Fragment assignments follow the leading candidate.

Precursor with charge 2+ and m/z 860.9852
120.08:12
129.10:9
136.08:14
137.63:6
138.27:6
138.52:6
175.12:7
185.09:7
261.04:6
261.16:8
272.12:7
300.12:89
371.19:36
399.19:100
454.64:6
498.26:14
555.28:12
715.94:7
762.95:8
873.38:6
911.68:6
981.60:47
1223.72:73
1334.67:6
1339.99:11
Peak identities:
  261.16 y2
  981.60 y10
  1223.72 y13
  185.09 b2
  300.12 b3
  399.19 b4
  498.26 b5
  555.28 b6
  129.10 y1-H2O
  272.12 a3
  371.19 a4
Proposed peptide: [Formyl]-VGDVVGANPAAILAALNK
Conf.: weak
Alternatives: -
Precursor neutral mass: 1719.956 Da

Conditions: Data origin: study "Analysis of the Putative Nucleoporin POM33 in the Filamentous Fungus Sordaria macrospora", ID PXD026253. The sample originates from Sordaria macrospora. Digest: trypsin. The measurements were made on Q Exactive HF. Charge deconvolution was applied to those fragments whose charge was readable.